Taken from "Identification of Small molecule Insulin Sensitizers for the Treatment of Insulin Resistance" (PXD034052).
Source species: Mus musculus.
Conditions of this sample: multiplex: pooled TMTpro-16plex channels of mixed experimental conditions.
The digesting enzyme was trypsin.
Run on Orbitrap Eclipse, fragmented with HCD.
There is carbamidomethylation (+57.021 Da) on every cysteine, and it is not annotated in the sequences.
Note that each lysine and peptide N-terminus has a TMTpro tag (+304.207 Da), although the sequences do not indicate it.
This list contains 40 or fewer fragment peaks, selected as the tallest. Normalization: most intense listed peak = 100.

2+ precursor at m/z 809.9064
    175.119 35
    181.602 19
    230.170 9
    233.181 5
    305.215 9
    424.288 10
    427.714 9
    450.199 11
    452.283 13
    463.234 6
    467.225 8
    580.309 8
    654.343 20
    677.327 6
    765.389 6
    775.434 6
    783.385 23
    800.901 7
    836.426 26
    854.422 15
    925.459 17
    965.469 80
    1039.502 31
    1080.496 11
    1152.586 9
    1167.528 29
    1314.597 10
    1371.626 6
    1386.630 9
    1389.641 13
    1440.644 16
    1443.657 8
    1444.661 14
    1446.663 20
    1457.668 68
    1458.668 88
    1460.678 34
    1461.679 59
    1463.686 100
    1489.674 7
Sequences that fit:
1) FSDEAANIYER, almost certain
Modified residues: only the fixed ones | Chemical formula: C65[13C]7H108N16[15N]2O24 | Calculated monoisotopic mass: 1617.7959 Da | Intensity explained: 42% | Cleavages seen: 9 of 10 | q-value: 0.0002
Matched peaks:
    175.119 35 y1
    181.602 19 ?
    230.170 9 ?
    233.181 5 ?
    305.215 9 cleaved tag
    424.288 10 a1
    427.714 9 ?
    450.199 11 y3-NH3
    452.283 13 b1
    463.234 6 ?
    467.225 8 y3
    580.309 8 y4
    654.343 20 b3
    677.327 6 y5-NH3
    765.389 6 y6
    775.434 6 ?
    783.385 23 b4
    800.901 7 prec-H2O 2+
    836.426 26 y7
    854.422 15 b5
    925.459 17 b6
    965.469 80 y8
    1039.502 31 b7
    1080.496 11 y9
    1152.586 9 b8
    1167.528 29 y10
    1314.597 10 ?
    1371.626 6 ?
    1386.630 9 ?
    1389.641 13 ?
    1440.644 16 ?
    1443.657 8 ?
    1444.661 14 ?
    1446.663 20 ?
    1457.668 68 ?
    1458.668 88 ?
    1460.678 34 ?
    1461.679 59 ?
    1463.686 100 ?
    1489.674 7 ?